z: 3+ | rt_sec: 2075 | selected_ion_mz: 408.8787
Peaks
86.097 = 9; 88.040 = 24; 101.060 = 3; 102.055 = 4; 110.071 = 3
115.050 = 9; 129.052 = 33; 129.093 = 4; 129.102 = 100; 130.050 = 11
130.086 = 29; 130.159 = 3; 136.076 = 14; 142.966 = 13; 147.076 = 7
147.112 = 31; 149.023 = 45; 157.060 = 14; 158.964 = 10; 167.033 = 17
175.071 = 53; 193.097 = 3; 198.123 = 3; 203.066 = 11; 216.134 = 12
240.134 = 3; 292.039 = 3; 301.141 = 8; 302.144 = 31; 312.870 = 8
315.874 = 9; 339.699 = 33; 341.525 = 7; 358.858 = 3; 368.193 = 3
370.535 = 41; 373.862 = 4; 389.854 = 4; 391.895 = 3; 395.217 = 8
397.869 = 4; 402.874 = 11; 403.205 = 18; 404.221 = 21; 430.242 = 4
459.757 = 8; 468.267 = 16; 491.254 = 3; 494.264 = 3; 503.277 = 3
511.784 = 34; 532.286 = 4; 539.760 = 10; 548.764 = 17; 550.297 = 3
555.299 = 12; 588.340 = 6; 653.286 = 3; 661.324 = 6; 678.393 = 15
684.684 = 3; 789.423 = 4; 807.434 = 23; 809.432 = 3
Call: DSSKEFRVEK
Confidence: 0.99
Modified residues: none | Calculated monoisotopic mass: 1223.6146 Da | Error: -0.3 ppm | Explained intensity: 61% | Cleavages seen: 6 of 9 | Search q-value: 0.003 | Measured neutral mass: 1223.614 Da | Order not shown by the fragments: F6-E9
Peak assignments: 88.040 is a1; 102.055 is E immonium; 129.102 is y1-H2O; 130.086 is y1-NH3; 147.112 is y1; 175.071 is a2; 198.123 is int(SK-H2O); 203.066 is b2; 216.134 is int(SK); 339.699 is y5++; 341.525 is y8+++; 370.535 is y9+++; 395.217 is y6-H2O++; 402.874 is prec-H2O+++; 403.205 is prec-NH3+++; 404.221 is y6++; 459.757 is y7-NH3++; 468.267 is y7++; 511.784 is y8++; 532.286 is int(EFRV); 539.760 is b9++; 555.299 is y9++; 678.393 is y5; 789.423 is y6-H2O; 807.434 is y6

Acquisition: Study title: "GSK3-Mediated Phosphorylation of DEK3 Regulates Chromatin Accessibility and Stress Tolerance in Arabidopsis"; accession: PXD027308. Sample source (organism): Arabidopsis thaliana. Sample details: material: seedling nuclei; time: 10 days old; genotype: DEK3 T313D-GFP (phospho-mimic); treatment: GFP immunoprecipitation; extract: anti-GFP pull-down of cross-linked nuclear extract. Digested with trypsin. The instrument in this experiment was Q Exactive; ions were fragmented by HCD.